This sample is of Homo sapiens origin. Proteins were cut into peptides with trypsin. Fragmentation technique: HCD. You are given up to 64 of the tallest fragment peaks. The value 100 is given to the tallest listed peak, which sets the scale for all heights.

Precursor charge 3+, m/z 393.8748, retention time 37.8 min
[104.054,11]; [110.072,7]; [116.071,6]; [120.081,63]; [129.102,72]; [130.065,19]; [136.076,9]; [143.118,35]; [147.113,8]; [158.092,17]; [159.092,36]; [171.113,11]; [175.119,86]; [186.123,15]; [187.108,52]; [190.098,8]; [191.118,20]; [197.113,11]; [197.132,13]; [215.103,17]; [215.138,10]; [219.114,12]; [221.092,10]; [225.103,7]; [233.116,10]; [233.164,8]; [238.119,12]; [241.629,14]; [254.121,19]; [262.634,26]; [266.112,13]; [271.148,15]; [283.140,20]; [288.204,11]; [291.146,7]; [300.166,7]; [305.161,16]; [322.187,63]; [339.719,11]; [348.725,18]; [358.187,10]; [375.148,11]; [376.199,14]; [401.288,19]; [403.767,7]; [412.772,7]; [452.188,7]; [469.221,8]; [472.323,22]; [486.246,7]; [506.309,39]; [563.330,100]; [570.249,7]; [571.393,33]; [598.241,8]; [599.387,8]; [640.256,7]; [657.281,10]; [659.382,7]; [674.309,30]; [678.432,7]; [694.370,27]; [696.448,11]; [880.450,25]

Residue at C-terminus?
Arginine, i.e. R.

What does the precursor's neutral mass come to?
It is 1178.603 Da, since (m/z − 1.00728) × 3 gives that value.

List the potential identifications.
NGKWMGIAFR [99%]

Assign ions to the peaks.
immonium M	104.054
immonium F	120.081
internal GI-CO	143.118
y1-NH3+	158.092
immonium W	159.092
internal GI	171.113
y1+	175.119
internal GK	186.123
internal AF-CO	191.118
internal AF	219.114
b3-NH3+	283.140
b3+	300.166
y2-NH3+	305.161
y2+	322.187
internal WMG	375.148
y3-NH3+	376.199
b4-NH3+	469.221
b4+	486.246
y4+	506.309
y5+	563.330
b6-NH3+	657.281
b6+	674.309
y6+	694.370
y7+	880.450

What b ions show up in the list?
b3, b4 and b6.

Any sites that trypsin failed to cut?
Number missed: 1, directly after K3.